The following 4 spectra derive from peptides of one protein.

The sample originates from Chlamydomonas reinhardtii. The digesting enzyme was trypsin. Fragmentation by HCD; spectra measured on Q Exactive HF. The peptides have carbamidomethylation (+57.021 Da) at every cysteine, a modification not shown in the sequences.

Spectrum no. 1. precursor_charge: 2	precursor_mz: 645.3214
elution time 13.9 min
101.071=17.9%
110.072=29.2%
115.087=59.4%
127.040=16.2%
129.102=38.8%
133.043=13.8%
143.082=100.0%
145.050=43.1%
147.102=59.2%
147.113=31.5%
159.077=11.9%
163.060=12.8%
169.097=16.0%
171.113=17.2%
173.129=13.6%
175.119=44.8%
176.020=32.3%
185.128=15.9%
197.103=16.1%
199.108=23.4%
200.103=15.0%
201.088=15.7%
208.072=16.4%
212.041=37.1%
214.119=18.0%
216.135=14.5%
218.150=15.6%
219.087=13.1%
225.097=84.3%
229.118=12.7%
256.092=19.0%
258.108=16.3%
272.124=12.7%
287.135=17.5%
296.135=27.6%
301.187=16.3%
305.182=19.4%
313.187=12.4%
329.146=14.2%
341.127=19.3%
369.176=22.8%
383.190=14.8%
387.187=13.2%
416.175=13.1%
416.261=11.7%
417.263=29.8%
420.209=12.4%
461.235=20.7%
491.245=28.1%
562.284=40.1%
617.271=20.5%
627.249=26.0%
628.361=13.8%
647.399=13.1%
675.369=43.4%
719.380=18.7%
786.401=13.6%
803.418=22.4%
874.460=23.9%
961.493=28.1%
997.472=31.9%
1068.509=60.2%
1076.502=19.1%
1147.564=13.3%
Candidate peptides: {"AAADSAQLAADSAK": "99%"}
Annotation:
  147.113 y1
  218.150 y2
  305.182 y3
  420.209 y4
  491.245 y5
  562.284 y6
  675.369 y7
  803.418 y8
  874.460 y9
  961.493 y10
  1147.564 y12
  143.082 b2
  214.119 b3
  329.146 b4
  416.175 b5
  129.102 y1-H2O
  786.401 y8-NH3
  115.087 a2
  258.108 internal AAD
  287.135 internal SAQ
  313.187 internal AQL
  101.071 imm Q

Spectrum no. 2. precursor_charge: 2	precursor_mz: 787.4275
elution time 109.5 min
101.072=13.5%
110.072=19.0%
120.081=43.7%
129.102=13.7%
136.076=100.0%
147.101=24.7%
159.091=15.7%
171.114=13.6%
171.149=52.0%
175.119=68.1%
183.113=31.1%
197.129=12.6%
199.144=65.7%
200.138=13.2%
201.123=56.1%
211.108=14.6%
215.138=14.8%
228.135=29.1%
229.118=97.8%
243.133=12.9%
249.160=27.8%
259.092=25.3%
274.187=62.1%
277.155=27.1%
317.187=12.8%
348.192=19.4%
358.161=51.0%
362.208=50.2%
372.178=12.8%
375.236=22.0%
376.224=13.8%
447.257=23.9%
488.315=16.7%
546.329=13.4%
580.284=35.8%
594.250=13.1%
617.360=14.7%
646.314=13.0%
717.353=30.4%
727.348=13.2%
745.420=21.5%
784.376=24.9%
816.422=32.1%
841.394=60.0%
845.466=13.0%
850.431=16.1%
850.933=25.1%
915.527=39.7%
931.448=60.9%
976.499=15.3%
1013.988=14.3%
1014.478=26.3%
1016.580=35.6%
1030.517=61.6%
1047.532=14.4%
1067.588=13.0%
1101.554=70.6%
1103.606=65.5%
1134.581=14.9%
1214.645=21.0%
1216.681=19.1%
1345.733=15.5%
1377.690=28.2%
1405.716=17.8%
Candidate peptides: {"VEELSTGLQEISIR": "99%"}
Annotation:
  175.119 y1
  375.236 y3
  488.315 y4
  617.360 y5
  745.420 y6
  915.527 y8
  1016.580 y9
  1103.606 y10
  1216.681 y11
  1345.733 y12
  229.118 b2
  358.161 b3
  211.108 b2-H2O
  201.123 a2
  372.178 internal EEL
  101.072 imm Q

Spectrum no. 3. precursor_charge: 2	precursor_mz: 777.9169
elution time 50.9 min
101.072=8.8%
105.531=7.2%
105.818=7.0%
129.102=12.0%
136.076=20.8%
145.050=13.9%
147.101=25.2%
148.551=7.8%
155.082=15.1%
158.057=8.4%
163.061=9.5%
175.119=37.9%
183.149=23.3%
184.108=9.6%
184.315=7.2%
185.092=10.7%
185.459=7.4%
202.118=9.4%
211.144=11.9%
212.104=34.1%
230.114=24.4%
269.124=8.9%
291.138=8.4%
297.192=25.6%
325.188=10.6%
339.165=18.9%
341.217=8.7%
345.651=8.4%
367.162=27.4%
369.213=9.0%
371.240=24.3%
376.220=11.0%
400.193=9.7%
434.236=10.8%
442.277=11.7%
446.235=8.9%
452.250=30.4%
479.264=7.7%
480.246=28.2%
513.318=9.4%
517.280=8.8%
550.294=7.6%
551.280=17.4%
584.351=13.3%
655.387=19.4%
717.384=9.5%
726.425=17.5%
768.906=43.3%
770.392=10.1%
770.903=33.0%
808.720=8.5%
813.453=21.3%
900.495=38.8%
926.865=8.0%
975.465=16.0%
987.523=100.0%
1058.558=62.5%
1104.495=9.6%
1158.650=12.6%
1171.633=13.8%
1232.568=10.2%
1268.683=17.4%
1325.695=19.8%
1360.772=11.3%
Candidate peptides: {"QTGPLASSSAAAAAPVR": "99%"}
Annotation:
  175.119 y1
  371.240 y3
  442.277 y4
  513.318 y5
  584.351 y6
  655.387 y7
  726.425 y8
  813.453 y9
  900.495 y10
  987.523 y11
  1058.558 y12
  1171.633 y13
  1268.683 y14
  1325.695 y15
  230.114 b2
  212.104 b2-H2O
  269.124 b3-H2O
  367.162 b4-NH3
  479.264 b5-H2O
  480.246 b5-NH3
  550.294 b6-H2O
  551.280 b6-NH3
  101.072 a1
  202.118 a2
  768.906 prec-H2O++
  155.082 internal GP
  183.149 internal PL-CO
  211.144 internal PL
  369.213 internal TGPL

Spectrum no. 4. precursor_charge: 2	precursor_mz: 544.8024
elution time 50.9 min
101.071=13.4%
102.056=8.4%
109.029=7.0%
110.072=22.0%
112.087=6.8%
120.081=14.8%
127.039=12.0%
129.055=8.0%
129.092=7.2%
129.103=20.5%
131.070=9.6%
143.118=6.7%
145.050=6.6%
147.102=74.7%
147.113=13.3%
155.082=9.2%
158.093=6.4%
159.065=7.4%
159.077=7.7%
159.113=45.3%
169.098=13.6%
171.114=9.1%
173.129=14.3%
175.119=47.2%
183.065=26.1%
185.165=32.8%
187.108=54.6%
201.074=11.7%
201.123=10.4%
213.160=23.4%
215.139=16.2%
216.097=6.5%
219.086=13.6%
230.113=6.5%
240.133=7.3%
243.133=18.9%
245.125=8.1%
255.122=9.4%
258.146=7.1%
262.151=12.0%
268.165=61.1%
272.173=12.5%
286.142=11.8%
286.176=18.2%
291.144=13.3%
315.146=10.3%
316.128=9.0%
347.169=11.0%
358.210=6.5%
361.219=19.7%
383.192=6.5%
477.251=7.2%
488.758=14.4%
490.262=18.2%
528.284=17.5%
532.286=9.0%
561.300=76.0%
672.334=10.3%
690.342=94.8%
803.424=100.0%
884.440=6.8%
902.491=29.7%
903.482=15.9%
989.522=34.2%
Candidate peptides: {"VSVLEAEVSR": "99%"}
Annotation:
  175.119 y1
  262.151 y2
  361.219 y3
  490.262 y4
  561.300 y5
  690.342 y6
  803.424 y7
  902.491 y8
  989.522 y9
  187.108 b2
  286.176 b3
  158.093 y1-NH3
  245.125 y2-NH3
  672.334 y6-H2O
  169.098 b2-H2O
  268.165 b3-H2O
  159.113 a2
  185.165 internal VL-CO
  213.160 internal VL
  215.139 internal LE-CO
  243.133 internal LE
  102.056 imm E
  112.087 imm R-NH3

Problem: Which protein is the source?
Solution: Uncharacterized protein (CHLRE_11g467580v5, A0A2K3D7D0).